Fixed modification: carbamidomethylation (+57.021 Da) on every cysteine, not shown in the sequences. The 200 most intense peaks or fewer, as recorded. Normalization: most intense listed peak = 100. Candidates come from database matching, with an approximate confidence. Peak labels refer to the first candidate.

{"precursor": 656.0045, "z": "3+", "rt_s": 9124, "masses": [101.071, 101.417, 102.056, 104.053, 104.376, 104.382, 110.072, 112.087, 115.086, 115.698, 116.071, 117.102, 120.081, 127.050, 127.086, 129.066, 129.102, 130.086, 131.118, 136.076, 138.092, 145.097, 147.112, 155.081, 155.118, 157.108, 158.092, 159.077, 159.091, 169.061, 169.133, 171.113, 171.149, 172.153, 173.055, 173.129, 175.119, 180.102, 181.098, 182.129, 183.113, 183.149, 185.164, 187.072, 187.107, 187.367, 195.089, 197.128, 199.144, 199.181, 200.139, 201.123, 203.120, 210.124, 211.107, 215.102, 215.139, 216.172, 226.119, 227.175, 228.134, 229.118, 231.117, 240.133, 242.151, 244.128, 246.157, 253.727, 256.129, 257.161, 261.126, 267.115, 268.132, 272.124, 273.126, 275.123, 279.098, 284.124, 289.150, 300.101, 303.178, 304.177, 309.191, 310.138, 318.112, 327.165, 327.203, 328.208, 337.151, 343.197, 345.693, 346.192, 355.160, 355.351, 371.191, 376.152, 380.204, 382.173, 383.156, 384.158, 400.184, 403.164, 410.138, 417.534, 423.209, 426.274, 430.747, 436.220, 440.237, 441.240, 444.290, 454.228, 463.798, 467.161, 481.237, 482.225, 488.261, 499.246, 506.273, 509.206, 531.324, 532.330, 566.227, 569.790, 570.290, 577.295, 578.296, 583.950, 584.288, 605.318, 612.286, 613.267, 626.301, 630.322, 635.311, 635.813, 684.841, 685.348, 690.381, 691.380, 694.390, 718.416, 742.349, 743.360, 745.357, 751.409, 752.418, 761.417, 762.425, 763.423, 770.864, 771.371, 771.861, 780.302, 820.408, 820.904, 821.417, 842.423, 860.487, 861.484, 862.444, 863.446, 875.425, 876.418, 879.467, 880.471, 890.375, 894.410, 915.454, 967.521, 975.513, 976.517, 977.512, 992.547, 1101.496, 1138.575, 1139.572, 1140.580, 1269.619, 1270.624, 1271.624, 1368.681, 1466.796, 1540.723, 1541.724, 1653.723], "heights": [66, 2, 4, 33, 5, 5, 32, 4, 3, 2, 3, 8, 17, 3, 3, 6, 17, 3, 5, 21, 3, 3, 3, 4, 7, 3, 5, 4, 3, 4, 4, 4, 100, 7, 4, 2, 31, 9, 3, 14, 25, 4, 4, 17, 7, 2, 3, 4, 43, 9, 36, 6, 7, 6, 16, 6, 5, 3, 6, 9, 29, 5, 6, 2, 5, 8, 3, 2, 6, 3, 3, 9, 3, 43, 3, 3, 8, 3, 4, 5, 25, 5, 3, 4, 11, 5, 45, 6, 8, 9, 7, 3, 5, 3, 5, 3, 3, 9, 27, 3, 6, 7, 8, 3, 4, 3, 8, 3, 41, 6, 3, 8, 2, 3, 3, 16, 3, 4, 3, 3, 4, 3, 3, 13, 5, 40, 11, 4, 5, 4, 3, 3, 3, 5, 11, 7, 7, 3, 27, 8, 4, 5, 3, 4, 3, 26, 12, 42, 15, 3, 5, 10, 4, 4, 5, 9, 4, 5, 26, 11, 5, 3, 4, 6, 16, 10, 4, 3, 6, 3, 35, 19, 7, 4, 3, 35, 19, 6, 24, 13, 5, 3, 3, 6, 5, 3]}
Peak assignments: 175.119 (y1); 246.157 (y2); 303.178 (y3); 440.237 (y4); 577.295 (y5); 289.150 (y5 2+); 690.381 (y6); 345.693 (y6 2+); 761.417 (y7); 860.487 (y8); 430.747 (y8 2+); 975.513 (y9); 488.261 (y9 2+); 1138.575 (y10); 569.790 (y10 2+); 1269.619 (y11); 635.311 (y11 2+); 1368.681 (y12); 684.841 (y12 2+); 1540.723 (y14); 770.864 (y14 2+); 820.408 (y15 2+); 199.144 (b2); 327.203 (b3); 426.274 (b4); 157.108 (y1-H2O); 158.092 (y1-NH3); 423.209 (y4-NH3); 626.301 (y11-H2O 2+); 875.425 (y16-H2O 2+); 309.191 (b3-H2O); 171.149 (a2); 129.066 (internal GA); 171.113 (internal VA); 173.055 (internal GD); 187.107 (internal DV-CO); 195.089 (internal HG); 200.139 (internal VQ-CO); 203.120 (internal VM-CO); 215.102 (internal DV); 228.134 (internal VQ); 231.117 (internal VM); 272.124 (internal VGD); 275.123 (internal HH); 279.098 (internal YD); 371.191 (internal VGDV); 400.184 (internal QVGD); 403.164 (internal GDVM); 410.138 (internal MYD); 509.206 (internal DVMY); 101.071 (imm Q); 104.053 (imm M); 110.072 (imm H); 112.087 (imm R-NH3); 136.076 (imm Y); 172.153 (a2 M+1); 273.126 (internal VGD M+1); 328.208 (b3 M+1); 346.192 (y6 2+ M+1); 441.240 (y4 M+1); 570.290 (y10 2+ M+1); 578.296 (y5 M+1); 635.813 (y11 2+ M+1); 685.348 (y12 2+ M+1); 691.380 (y6 M+1); 762.425 (y7 M+1); 763.423 (y7 M+2); 820.904 (y15 2+ M+1); 861.484 (y8 M+1); 976.517 (y9 M+1); 977.512 (y9 M+2); 1139.572 (y10 M+1); 1140.580 (y10 M+2); 1270.624 (y11 M+1); 1271.624 (y11 M+2); 1541.724 (y14 M+1)
Call: VVQVGDVMYDVALHHGAR (confident)
Formula: C86H136N26O25S; Calculated mass: 1964.9891 Da; Precursor error: +1.3 ppm; Share of listed intensity explained: 64%; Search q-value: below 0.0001; Taxon: Bordetella bronchiseptica
Probably co-isolated: EGMLQGYSGLVR, 2+, precursor 655.33. Ions: 187.072 (b2); 318.112 (b3); 444.290 (y4); 531.324 (y5); 694.390 (y6); 751.409 (y7); 879.467 (y8); 992.547 (y9)

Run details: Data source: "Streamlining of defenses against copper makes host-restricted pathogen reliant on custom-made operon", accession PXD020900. In terms of species, the sample is from Bordetella bronchiseptica. Sample details: material: cells; medium: Stainer-Scholte medium. Digestion protease: trypsin. Instrument of acquisition: Q Exactive.